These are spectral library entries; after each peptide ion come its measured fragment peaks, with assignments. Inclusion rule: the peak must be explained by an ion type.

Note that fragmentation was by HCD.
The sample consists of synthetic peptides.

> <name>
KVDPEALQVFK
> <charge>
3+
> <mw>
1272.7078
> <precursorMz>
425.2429
1) 120.081   200 imm. F
2) 129.102   286 y1-H2O
3) 130.086   136 y1-NH3
4) 147.113   318 y1
5) 157.133   122 internal-AL-CO
6) 185.128   88 internal-AL
7) 199.108   67 internal-PE-CO
8) 200.139   66 internal-QV-CO
9) 213.087   51 internal-DP
10) 227.102   64 internal-PE
11) 228.134   73 internal-QV
12) 242.150   167 internal-LQ
13) 261.157   46 y4^2+
14) 276.171   52 y2-H2O
15) 285.150   66 b5^2+
16) 294.181   463 y2
17) 298.139   72 internal-PEA
18) 313.188   99 internal-ALQ
19) 317.699   110 y5^2+
20) 325.186   153 b3-H2O
21) 341.218   62 internal-LQV
22) 342.129   60 internal-DPE
23) 343.197   412 b3
24) 375.200   46 internal-QVF
25) 393.250   433 y3
26) 412.256   76 a4
27) 413.165   88 internal-DPEA
28) 440.250   444 b4
29) 503.297   253 y4-H2O
30) 504.282   515 y4-NH3
31) 521.308   712 y4
32) 551.283   49 b5-H2O
33) 569.292   716 b5
34) 612.334   96 a6
35) 622.319   168 b6-H2O
36) 634.391   530 y5
37) 638.353   70 internal-PEALQV
38) 640.329   999 b6
39) 705.429   569 y6
40) 735.403   394 b7-H2O
41) 753.411   133 b7
42) 881.471   63 b8
Assignment confidence: 99%

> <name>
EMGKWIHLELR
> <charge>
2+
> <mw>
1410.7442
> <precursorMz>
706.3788
1) 110.070   65 imm. H
2) 175.119   338 y1
3) 186.124   658 internal-GK
4) 233.094   185 a2
5) 243.078   74 b2-H2O
6) 288.203   404 y2
7) 417.243   162 y3
8) 428.195   121 b4-H2O
9) 437.231   88 internal-WIH
10) 446.206   70 b4
11) 493.273   57 internal-IHLE
12) 530.325   204 y4
13) 547.824   101 y8^2+
14) 576.339   244 y9^2+
15) 614.270   214 b5-H2O
16) 632.281   133 b5
17) 641.849   164 y10^2+
18) 650.360   80 y5-NH3
19) 667.388   999 y5
20) 697.377   749 parent-H2O^2+
21) 727.362   78 b6-H2O
22) 780.468   717 y6
23) 966.552   946 y7
24) 1124.557   69 b9
25) 1151.670   213 y9
Assignment confidence: 99%

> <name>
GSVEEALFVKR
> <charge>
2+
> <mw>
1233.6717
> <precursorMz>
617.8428
1) 117.066   55 a2
2) 145.061   112 b2
3) 159.113   101 internal-SV-CO
4) 175.119   473 y1
5) 187.108   67 internal-SV
6) 201.123   137 internal-VE-CO
7) 216.134   65 a3
8) 226.119   952 b3-H2O
9) 229.118   322 internal-VE
10) 231.097   41 internal-EE-CO
11) 241.082   59 internal-EE-H2O
12) 244.129   248 b3
13) 259.092   134 internal-EE
14) 286.187   48 y2-NH3
15) 303.214   256 y2
16) 312.118   53 internal-EEA-H2O
17) 316.151   41 internal-SVE
18) 330.129   107 internal-EEA
19) 331.721   35 y5^2+
20) 345.178   119 a4
21) 355.162   121 b4-H2O
22) 358.162   96 internal-VEE
23) 367.239   77 y6^2+
24) 373.172   190 b4
25) 402.282   312 y3
26) 422.755   102 y7-H2O^2+
27) 429.198   45 internal-VEEA
28) 431.761   113 y7^2+
29) 484.204   73 b5-H2O
30) 487.277   332 y8-H2O^2+
31) 496.282   378 y8^2+
32) 502.214   52 b5
33) 532.326   44 y4-NH3
34) 545.817   391 y9^2+
35) 549.351   844 y4
36) 555.242   89 b6-H2O
37) 573.251   81 b6
38) 589.333   125 y10^2+
39) 608.838   135 parent-H2O^2+
40) 662.435   716 y5
41) 668.326   32 b7-H2O
42) 686.336   36 b7
43) 716.445   34 y6-NH3
44) 733.472   999 y6
45) 844.504   67 y7-H2O
46) 862.515   984 y7
47) 973.547   133 y8-H2O
48) 991.558   980 y8
49) 1090.627   84 y9
Assignment confidence: 99%